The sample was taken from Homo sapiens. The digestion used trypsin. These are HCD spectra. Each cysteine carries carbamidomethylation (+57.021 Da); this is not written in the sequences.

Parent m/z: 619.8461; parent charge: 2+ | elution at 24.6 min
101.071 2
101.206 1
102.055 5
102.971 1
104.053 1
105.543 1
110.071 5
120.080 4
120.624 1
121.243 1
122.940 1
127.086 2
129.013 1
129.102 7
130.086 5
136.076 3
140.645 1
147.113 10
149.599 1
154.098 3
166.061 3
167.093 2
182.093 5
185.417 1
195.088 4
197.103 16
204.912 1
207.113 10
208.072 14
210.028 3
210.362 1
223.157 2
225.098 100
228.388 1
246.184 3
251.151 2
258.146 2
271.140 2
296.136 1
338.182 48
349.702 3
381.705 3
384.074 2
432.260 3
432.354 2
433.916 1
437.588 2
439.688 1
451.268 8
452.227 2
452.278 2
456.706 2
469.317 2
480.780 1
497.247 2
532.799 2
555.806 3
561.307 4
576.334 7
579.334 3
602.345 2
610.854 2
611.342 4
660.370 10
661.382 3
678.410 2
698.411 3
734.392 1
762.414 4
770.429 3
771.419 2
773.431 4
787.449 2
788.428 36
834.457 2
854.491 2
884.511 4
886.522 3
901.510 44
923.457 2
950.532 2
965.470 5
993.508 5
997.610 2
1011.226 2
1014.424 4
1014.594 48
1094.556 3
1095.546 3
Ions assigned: y1 147.11, y3 432.26, y4 561.31, y5 660.37, y6 788.43, y7 901.51, y8 1014.59, y9++ 576.33, b2 225.10, b3 338.18, b4 451.27, b5 579.33, y1-H2O 129.10, y1-NH3 130.09, y2-H2O 258.15, y6-H2O 770.43, a2 197.10, prec-NH3++ 611.34, int HL-CO 223.16, int HL 251.15, imm(Q) 101.07, imm(E) 102.06, imm(H) 110.07
Proposed sequence: SHLIQVEREK (near certain, 99%)
Mods: none | Chemical formula: C53H91N17O17 | Theoretical neutral mass: 1237.6779 Da | Mass error: -0.2 ppm | Cleavages seen: 8 of 9 | Protein: Mitotic spindle assembly checkpoint protein MAD1 (MAD1L1, Q9Y6D9) | Position in protein: 62-71 | Species: Homo sapiens